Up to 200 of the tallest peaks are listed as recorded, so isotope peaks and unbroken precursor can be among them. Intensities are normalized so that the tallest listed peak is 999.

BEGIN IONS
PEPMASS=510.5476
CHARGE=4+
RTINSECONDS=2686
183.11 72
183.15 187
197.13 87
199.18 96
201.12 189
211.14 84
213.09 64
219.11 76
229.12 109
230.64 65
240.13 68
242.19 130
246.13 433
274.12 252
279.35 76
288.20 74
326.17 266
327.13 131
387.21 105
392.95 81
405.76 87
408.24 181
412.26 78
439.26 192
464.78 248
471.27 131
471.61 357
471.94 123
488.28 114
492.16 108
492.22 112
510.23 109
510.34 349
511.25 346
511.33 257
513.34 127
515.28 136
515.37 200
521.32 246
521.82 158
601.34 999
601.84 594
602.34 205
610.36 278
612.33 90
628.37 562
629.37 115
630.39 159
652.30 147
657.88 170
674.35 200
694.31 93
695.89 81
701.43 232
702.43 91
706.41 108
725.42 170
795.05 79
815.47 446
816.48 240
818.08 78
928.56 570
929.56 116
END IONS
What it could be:
#1 IKSALDPLC[+57.0215]LLNADKVIR, probability 99%
Elemental formula: C90H159N25O26S; Theoretical neutral mass: 2038.1609 Da; Error: +0.2 ppm; Matched intensity: 70%; Cleavages seen: 12 of 17; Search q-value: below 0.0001; Organism: Chaetomium thermophilum; Residues the ladder does not order: I1-K2, S3-L5, K15-V16, I17-R18
Peak labels:
ion	m/z
int. PL-CO	183.15
int. LD-CO	201.12
int. PL	211.14
int. DP	213.09
int. LD	229.12
b2	242.19
int. LC[+57.0215]-CO	246.13
int. LC[+57.0215]	274.12
y2	288.20
int. LDP	326.17
int. LC[+57.0215]L	387.21
y7(2+)	408.24
int. LLNA	412.26
int. LDPL	439.26
y8(2+)	464.78
y12(3+)	471.27
b5	513.34
y4	515.37
y9(2+)	521.32
y9(2+) M+1	521.82
y10(2+)	601.34
y10(2+) M+1	601.84
y10(2+) M+2	602.34
b6-H2O	610.36
b6	628.37
b6 M+1	629.37
y5	630.39
y11(2+)	657.88
y6	701.43
y6 M+1	702.43
y12(2+)	706.41
b7	725.42
y7	815.47
y7 M+1	816.48
y8	928.56
y8 M+1	929.56

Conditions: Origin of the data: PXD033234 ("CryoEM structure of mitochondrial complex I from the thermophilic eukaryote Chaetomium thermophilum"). Organism(s): Thermochaetoides thermophila. Recorded for this sample: material: purified mitochondrial complex I. Peptides were produced with trypsin as the protease. Fragmentation by HCD; spectra measured on Orbitrap Fusion Lumos.